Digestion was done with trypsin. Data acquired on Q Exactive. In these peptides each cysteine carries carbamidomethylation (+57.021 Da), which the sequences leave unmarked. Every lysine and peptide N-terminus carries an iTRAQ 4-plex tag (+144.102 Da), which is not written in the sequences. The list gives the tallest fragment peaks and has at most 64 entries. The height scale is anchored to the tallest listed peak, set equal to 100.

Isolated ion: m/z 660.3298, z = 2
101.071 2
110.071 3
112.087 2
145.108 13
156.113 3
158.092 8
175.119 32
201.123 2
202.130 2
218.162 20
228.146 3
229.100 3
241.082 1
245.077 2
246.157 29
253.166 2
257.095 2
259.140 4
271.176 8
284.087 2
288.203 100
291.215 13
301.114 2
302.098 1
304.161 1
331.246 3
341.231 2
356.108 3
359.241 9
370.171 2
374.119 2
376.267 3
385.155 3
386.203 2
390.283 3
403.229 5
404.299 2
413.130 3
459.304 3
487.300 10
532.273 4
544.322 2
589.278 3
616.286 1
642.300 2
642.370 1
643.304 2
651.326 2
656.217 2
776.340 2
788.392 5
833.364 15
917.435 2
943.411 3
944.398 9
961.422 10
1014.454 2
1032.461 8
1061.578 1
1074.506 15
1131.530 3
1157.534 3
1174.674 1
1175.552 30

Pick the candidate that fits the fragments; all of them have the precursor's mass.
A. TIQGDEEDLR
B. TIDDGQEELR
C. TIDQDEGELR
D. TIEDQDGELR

Answer: A (TIQGDEEDLR). Ion matches (b and y): 15 for A, 7 for B, 7 for C and 7 for D.

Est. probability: 0.99
Fragment matches:
| m/z | ion |
|---|---|
| 101.07 | Imm-Q |
| 112.09 | Imm-R-NH3 |
| 145.11 | intact tag |
| 158.09 | y1-NH3 |
| 175.12 | y1 |
| 218.16 | a1 |
| 245.08 | int(DE) |
| 246.16 | b1 |
| 271.18 | y2-NH3 |
| 284.09 | int(GDE-H2O) |
| 288.20 | y2 |
| 301.11 | int(QGD) |
| 302.10 | int(GDE) |
| 331.25 | a2 |
| 341.23 | b2-H2O |
| 356.11 | int(DEE-H2O) |
| 359.24 | b2 |
| 374.12 | int(DEE) |
| 386.20 | y3-NH3 |
| 403.23 | y3 |
| 459.30 | a3 |
| 487.30 | b3 |
| 532.27 | y4 |
| 544.32 | b4 |
| 643.30 | y5-H2O |
| 651.33 | parent-H2O++ |
| 776.34 | y6 |
| 788.39 | b6 |
| 833.36 | y7 |
| 917.44 | b7 |
| 943.41 | y8-H2O |
| 944.40 | y8-NH3 |
| 961.42 | y8 |
| 1014.45 | b8-H2O |
| 1032.46 | b8 |
| 1074.51 | y9 |